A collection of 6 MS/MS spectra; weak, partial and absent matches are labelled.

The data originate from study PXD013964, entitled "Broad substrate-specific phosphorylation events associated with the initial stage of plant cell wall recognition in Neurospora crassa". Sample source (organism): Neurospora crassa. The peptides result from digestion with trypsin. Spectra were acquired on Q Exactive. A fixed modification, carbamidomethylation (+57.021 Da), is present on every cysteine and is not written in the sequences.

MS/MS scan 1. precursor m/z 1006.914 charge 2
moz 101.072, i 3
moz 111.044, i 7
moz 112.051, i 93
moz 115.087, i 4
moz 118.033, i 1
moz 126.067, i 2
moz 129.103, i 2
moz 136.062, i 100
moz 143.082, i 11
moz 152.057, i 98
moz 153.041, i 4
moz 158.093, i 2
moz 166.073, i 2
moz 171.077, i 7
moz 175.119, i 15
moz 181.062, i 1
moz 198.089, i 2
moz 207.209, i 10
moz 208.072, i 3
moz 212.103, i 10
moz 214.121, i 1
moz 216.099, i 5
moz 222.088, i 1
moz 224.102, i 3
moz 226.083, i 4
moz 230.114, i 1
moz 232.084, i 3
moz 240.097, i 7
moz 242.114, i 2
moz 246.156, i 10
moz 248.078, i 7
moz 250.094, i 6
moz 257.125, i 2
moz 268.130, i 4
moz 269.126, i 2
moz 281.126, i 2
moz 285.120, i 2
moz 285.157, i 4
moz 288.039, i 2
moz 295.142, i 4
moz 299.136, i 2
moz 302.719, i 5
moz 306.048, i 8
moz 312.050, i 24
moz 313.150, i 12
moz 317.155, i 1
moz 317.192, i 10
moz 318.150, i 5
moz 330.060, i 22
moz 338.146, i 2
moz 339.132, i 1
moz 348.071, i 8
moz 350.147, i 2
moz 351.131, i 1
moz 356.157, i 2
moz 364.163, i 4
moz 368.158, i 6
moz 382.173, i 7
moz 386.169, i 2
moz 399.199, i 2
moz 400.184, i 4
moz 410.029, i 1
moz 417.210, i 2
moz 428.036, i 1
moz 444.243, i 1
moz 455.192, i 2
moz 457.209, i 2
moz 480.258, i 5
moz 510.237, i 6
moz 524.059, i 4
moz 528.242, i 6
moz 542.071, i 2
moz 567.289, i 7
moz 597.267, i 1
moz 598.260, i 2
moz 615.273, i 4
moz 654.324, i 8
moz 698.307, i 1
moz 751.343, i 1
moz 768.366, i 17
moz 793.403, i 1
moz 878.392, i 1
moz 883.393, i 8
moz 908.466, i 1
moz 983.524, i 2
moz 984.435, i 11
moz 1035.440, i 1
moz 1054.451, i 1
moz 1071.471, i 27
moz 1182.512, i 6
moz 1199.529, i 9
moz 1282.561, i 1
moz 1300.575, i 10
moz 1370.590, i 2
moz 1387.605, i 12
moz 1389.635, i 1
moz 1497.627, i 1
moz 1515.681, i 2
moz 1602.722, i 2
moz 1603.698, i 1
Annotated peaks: 101.072: imm. Q | 115.087: a2 | 143.082: b2 | 158.093: y1-17 | 175.119: y1 | 212.103: b3-18 | 230.114: b3 | 246.156: y2 | 313.150: b4-98 | 317.192: y3 | 400.184: b5-98 | 480.258: y4 | 528.242: b6-98 | 567.289: y5 | 615.273: b7-98 | 654.324: y6 | 751.343: y7-17 | 768.366: y7 | 883.393: y8 | 984.435: y9 | 1054.451: y10-17 | 1071.471: y10 | 1182.512: y11-17 | 1199.529: y11 | 1282.561: y12-18 | 1300.575: y12 | 1370.590: y13-17 | 1387.605: y13 | 1515.681: y14 | 1602.722: y15
Candidate sequences: {"AAST(+79.97)SQSTQSTDNSSYAAR": "possible", "AASTS(+79.97)QSTQSTDNSSYAAR": "unlikely", "AAS(+79.97)TSQSTQSTDNSSYAAR": "unlikely"}
Protein match: C2H2-type domain-containing protein (NCU07846, U9WGD4)

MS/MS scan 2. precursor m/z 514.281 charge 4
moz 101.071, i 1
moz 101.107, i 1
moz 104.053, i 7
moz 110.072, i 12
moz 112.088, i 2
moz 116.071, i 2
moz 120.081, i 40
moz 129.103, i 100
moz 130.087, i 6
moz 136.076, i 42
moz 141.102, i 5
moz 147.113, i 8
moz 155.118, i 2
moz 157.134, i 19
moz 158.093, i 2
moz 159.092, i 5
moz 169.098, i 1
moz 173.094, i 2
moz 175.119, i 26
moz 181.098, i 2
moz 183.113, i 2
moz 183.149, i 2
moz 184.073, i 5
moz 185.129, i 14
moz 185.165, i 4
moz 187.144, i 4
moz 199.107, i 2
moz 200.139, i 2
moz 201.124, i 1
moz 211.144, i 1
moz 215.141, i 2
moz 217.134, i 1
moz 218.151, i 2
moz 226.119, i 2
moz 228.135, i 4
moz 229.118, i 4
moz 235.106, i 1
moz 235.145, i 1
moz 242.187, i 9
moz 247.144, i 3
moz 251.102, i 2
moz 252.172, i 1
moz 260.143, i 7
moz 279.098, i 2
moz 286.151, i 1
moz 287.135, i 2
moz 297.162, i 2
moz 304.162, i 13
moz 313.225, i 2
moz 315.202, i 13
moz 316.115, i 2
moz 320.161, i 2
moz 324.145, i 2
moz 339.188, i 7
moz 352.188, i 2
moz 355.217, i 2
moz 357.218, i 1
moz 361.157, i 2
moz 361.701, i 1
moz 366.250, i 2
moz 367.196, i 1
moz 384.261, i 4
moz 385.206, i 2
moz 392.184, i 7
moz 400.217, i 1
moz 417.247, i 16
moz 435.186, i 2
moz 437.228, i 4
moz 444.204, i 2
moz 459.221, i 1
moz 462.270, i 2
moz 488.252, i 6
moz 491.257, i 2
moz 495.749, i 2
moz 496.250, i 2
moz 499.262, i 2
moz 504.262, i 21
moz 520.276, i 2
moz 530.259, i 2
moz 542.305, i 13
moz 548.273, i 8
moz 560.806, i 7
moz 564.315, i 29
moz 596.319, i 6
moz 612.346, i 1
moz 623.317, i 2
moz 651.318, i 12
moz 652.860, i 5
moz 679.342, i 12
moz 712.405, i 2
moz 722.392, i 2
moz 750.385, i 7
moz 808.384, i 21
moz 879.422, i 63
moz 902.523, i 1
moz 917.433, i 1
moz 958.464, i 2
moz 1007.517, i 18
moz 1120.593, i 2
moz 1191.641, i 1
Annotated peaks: 101.107: imm. K | 104.053: imm. M | 112.088: imm. R-17 | 120.081: imm. F | 136.076: imm. Y | 157.134: internal LA-28 | 158.093: y1-17 | 175.119: y1 | 185.129: internal LA | 200.139: internal KA | 201.124: internal LD-28 | 229.118: internal LD | 242.187: internal KL | 251.102: internal DY-28 | 260.143: b2 | 279.098: internal DY | 286.151: y2-18 | 287.135: y2-17 | 304.162: y2 | 313.225: internal ALK | 316.115: internal AED | 355.217: b3-18 | 384.261: internal ALKA | 392.184: internal LDY | 400.217: y3-17 | 417.247: y3 | 488.252: b4 | 495.749: y8-17^2+ | 496.250: y8-17^2+ isotope | 504.262: y8^2+ | 520.276: internal KLDY | 560.806: y9^2+ | 564.315: y4 | 596.319: y10^2+ | 651.318: b5 | 652.860: y11^2+ | 679.342: y5 | 722.392: a6 | 750.385: b6 | 808.384: y6 | 879.422: y7 | 1007.517: y8 | 1120.593: y9 | 1191.641: y10
Candidate sequences: {"MKLDYVLALKAEDFLER": "confident"}
Bond coverage: 14 of 16 | Protein match: 40S ribosomal protein S9 (un-16, Q7SDY7) | Order taken from the database: M1-K2, L3-D4

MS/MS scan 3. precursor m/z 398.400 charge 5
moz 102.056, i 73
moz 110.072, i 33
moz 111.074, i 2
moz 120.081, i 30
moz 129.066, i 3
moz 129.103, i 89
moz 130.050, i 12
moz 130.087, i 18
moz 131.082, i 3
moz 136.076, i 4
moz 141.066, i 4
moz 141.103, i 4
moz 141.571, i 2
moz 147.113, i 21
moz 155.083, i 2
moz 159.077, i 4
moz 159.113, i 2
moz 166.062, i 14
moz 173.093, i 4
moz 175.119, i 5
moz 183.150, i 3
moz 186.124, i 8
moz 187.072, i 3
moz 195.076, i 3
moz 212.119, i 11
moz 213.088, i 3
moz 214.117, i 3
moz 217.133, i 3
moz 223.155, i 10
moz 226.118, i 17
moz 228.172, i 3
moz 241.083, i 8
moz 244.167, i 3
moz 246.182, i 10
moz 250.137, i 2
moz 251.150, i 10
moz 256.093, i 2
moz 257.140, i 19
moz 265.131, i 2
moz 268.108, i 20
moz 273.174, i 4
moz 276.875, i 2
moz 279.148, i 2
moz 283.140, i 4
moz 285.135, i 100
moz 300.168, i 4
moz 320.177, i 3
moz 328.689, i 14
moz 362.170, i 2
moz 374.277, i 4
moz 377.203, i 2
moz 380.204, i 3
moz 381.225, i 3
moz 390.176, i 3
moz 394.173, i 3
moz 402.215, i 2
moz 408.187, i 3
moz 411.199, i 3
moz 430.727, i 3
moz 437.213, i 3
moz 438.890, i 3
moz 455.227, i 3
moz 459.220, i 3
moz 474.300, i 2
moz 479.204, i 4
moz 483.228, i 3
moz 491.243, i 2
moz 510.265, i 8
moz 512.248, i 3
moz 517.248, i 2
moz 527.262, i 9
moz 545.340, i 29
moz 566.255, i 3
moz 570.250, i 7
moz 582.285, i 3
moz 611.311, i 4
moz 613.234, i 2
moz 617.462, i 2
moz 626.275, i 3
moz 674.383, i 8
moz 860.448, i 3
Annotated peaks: 102.056: imm. E | 110.072: imm. H | 111.074: imm. H isotope | 120.081: imm. F | 129.103: y1-18 | 130.087: y1-17 | 131.082: internal GT-28 | 141.066: internal GT-18 | 147.113: y1 | 159.077: internal GT | 186.124: internal GK | 187.072: internal EG | 223.155: internal HI-28 | 228.172: y2-18 | 246.182: y2 | 251.150: internal HI | 257.140: a2 | 273.174: y5^2+ | 285.135: b2 | 300.168: internal GNK | 328.689: y6-18^2+ | 374.277: y3 | 380.204: b3-18 | 430.727: y8^2+ | 527.262: b4 | 545.340: y5 | 674.383: y6 | 860.448: y8
Candidate sequences: {"FHIEEEGKGTDAEGNKVK": "probable"}
Bond coverage: 8 of 17 | Protein match: Phosphoglycerate kinase (pgk-1, P38667) | Order taken from the database: F1-H2, I3-E4, E5-T10, D11-A12, G14-N15

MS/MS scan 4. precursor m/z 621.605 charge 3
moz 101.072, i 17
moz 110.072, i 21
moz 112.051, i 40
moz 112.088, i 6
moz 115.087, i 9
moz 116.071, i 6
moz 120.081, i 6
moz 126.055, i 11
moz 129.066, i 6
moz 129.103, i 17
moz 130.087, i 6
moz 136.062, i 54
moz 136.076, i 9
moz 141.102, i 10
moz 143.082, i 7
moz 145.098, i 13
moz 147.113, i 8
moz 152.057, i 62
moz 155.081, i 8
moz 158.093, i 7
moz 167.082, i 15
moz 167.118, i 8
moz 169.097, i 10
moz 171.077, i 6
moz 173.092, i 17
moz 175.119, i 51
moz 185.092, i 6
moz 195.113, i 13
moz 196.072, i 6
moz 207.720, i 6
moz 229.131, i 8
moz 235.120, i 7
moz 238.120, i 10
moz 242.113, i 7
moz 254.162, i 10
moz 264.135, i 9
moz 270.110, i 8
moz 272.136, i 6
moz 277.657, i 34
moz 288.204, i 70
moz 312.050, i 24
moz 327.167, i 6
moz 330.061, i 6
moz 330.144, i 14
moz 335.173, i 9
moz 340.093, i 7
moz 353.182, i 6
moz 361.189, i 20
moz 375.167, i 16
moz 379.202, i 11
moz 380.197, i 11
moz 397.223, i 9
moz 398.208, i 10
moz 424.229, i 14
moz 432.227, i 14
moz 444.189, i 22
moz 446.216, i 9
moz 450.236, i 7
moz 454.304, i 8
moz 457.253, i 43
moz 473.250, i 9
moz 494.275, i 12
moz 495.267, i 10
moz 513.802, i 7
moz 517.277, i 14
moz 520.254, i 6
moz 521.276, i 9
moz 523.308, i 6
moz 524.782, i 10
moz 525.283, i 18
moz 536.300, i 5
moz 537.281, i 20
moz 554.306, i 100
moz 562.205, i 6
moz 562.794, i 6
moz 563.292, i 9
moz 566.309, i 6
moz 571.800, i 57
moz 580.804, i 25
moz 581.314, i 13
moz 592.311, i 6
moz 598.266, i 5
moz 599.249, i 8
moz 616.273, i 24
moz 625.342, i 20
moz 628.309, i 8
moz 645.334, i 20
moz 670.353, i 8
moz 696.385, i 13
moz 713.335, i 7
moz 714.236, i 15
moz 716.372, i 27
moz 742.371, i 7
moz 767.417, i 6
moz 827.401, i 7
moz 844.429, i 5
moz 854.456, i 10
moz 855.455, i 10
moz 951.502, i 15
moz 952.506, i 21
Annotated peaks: 101.072: imm. Q | 110.072: imm. H | 112.088: imm. R-17 | 158.093: y1-17 | 175.119: y1 | 288.204: y2 | 327.167: b4-98 | 517.277: y4 | 562.205: b5 | 628.309: y5-17 | 645.334: y5 | 716.372: y6 | 827.401: y7-17 | 844.429: y7
Candidate sequences: {"GSS(+79.97)LHPGDSTQAQNDIR": "possible", "GS(+79.97)SLHPGDSTQAQNDIR": "unlikely", "GSSLHPGDS(+79.97)TQAQNDIR": "unlikely"}
Protein match: Uncharacterized protein (NCU06506, Q7RYG9)

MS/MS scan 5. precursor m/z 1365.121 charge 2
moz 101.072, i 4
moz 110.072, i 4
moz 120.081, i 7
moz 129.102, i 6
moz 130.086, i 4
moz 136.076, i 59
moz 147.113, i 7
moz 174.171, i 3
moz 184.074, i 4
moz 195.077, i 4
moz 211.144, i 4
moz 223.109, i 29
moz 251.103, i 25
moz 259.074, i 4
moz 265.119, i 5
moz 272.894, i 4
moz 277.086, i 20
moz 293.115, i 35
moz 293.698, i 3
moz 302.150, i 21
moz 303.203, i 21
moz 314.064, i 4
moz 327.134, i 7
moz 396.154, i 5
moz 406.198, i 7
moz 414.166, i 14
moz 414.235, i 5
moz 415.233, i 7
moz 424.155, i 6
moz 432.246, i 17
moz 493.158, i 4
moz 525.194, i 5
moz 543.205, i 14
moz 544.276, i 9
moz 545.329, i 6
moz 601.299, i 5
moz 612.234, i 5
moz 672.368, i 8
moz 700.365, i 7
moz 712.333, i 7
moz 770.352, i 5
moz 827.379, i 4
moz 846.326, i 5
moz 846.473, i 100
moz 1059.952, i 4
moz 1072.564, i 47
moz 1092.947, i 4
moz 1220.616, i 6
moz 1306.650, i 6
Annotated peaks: 120.081: imm. F | 129.102: y1-18 | 130.086: y1-17 | 136.076: imm. Y | 147.113: y1 | 223.109: a2 | 251.103: b2 | 259.074: internal EM(+15.99)-18 | 265.119: internal YE-28 | 277.086: internal EM(+15.99) | 293.115: internal YE | 302.150: internal PGF | 303.203: y3 | 327.134: internal YY | 396.154: b3-18 | 406.198: internal YEL | 414.166: b3 | 414.235: y4-18 | 415.233: internal PGFL | 424.155: internal M(+15.99)EF | 432.246: y4 | 493.158: internal SEM(+15.99)E | 525.194: b4-18 | 543.205: b4 | 544.276: internal PGFLE | 545.329: y5 | 601.299: internal PGFLEG | 846.473: y8 | 1072.564: y10
Candidate sequences: {"SYYELGASEM(+15.99)EFSFPEPGFLEGVK": "probable"}
Bond coverage: 9 of 23 | Protein match: Elongation factor 3 (NCU07922, Q7S9Z6) | Order taken from the database: S1-Y2, L5-F14, P15-E16, P17-F19, G22-V23

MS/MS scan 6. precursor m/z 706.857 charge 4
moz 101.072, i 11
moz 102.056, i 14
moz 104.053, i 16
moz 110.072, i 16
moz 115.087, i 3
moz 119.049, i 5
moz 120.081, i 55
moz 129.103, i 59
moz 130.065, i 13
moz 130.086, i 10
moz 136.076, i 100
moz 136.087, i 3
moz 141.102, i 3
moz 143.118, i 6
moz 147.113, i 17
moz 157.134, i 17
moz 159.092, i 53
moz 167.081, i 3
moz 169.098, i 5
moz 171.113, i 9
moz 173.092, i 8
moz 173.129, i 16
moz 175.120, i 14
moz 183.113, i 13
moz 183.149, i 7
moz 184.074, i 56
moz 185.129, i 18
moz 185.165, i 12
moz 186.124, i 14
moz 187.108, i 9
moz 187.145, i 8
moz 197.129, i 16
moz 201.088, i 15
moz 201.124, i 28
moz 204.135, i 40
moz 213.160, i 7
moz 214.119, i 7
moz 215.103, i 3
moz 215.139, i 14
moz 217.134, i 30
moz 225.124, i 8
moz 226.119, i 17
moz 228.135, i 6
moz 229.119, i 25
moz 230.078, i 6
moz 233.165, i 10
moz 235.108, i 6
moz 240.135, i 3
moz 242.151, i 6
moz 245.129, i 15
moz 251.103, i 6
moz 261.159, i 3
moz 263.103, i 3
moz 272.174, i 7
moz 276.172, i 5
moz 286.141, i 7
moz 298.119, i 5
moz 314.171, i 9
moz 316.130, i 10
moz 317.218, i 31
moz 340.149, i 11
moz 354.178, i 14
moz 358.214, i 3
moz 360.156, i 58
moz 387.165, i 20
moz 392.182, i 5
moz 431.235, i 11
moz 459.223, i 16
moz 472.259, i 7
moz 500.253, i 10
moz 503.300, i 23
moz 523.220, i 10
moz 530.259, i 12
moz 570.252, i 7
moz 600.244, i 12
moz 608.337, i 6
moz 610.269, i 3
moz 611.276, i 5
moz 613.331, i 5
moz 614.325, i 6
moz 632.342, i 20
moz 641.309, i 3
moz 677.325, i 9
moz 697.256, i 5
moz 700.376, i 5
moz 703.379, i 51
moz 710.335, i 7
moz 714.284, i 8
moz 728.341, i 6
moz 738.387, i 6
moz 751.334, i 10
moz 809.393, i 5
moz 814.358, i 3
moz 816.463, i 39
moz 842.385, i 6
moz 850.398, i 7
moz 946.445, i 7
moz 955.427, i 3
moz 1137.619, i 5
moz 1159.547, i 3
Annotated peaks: 101.072: imm. Q | 102.056: imm. E | 104.053: imm. M | 120.081: imm. F | 129.103: y1-18 | 130.086: y1-17 | 136.076: imm. Y | 147.113: y1 | 159.092: imm. W | 186.124: y2-18 | 187.108: y2-17 | 201.124: a2 | 204.135: y2 | 229.119: b2 | 286.141: internal DVA | 314.171: internal LAE | 317.218: y3 | 354.178: internal PQQ | 360.156: internal PFD | 387.165: internal AEW | 392.182: b3 | 459.223: internal PFDV | 500.253: internal LAEW | 503.300: y4 | 523.220: internal DYPF | 530.259: internal PFDVA | 600.244: internal PQQMD | 614.325: y5-18 | 632.342: y5 | 703.379: y6 | 714.284: internal PQQMDN | 751.334: b6 | 816.463: y7 | 850.398: b7 | 946.445: b16-18^2+
Candidate sequences: {"LDYPFDVAFKPQQMDNVLAEWLGK": "confident"}
Bond coverage: 11 of 23 | Protein match: 2,3-bisphosphoglycerate-independent phosphoglycerate mutase (emp-6, Q7S5B2) | Order taken from the database: L1-D2, P4-D6, A8-V17